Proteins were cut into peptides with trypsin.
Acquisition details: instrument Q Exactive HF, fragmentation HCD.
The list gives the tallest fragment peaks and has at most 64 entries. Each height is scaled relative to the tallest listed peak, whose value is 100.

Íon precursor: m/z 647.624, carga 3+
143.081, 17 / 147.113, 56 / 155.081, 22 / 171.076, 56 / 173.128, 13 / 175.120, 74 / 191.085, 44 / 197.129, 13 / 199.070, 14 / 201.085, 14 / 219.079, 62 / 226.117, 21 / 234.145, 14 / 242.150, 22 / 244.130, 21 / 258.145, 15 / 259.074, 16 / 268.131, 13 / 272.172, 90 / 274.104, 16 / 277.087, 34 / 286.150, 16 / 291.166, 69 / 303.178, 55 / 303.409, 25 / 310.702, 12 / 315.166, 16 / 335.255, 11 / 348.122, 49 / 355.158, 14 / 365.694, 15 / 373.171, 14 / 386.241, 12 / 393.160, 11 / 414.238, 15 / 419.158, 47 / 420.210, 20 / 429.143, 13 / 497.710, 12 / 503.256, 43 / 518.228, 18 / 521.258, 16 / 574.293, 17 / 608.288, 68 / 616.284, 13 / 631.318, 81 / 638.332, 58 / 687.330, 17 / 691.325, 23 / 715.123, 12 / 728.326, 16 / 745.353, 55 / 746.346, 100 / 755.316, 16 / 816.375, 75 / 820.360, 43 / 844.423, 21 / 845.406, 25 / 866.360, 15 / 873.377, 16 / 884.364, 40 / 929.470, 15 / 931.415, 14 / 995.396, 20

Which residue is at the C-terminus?
Residue: arginine (R).

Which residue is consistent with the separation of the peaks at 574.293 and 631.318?
The gap is 57.025, which matches glycine (G), residue mass 57.021.

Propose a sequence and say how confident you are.
- M[Oxidation]AEAVDTSEM[Oxidation]VNGAAEQR (confidence 99%)

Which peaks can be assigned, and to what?
b2-CH4SO = 155.081 | y1 = 175.120 | a2 = 191.085 | b2 = 219.079 | y2-NH3 = 286.150 | y2 = 303.178 | b3 = 348.122 | b4-CH4SO = 355.158 | b4 = 419.158 | y4 = 503.256 | b5 = 518.228 | y5 = 574.293 | y6 = 631.318 | y7-NH3 = 728.326 | y7 = 745.353 | y8 = 844.423